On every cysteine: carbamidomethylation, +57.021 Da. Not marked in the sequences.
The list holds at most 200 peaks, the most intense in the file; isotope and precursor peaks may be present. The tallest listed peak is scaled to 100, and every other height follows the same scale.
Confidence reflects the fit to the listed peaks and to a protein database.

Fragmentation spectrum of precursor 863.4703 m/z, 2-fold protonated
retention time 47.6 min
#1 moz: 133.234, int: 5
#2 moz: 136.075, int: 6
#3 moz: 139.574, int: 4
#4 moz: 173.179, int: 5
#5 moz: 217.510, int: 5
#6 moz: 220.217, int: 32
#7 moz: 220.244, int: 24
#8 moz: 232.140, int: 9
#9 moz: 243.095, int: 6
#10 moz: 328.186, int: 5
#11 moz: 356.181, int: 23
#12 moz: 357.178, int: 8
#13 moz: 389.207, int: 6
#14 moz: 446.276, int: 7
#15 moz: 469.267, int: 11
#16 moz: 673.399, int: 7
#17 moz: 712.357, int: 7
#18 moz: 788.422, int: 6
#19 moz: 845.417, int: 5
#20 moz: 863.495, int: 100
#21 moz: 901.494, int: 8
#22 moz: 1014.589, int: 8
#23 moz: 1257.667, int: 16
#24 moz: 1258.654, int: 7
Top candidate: [+27.9949]-DVLINELLDQVTLGR
Confidence: strong
Chemical formula: C75H128N20O26
Cleavages seen: 9 of 14
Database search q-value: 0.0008
From protein: Cell division control protein 53 (CDC53, Q12018)
Protein's organism: Saccharomyces cerevisiae
Neutral mass: 1724.926 Da
Order taken from the database: D1-V2, N5-E6, Q10-V11, T12-L13, G14-R15
What each peak is: 232.14: y2, 446.28: y4, 673.40: y6, 788.42: y7, 901.49: y8, 1014.59: y9, 1257.67: y11, 243.10: b2, 356.18: b3, 469.27: b4, 712.36: b6, 328.19: a3, 357.18: int(INE)

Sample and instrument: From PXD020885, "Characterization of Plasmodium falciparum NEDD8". Species: Saccharomyces cerevisiae. Sample conditions: strain: BY4741; material: anti-HA immunoprecipitate of cell lysate; genotype: rub1 deletion expressing HA-tagged yeast Rub1; treatment: anti-HA immunoprecipitation; medium: YPD; extract: in-gel tryptic digest. Digestion enzyme: trypsin. MS2 spectra: HCD, acquired on Q Exactive HF.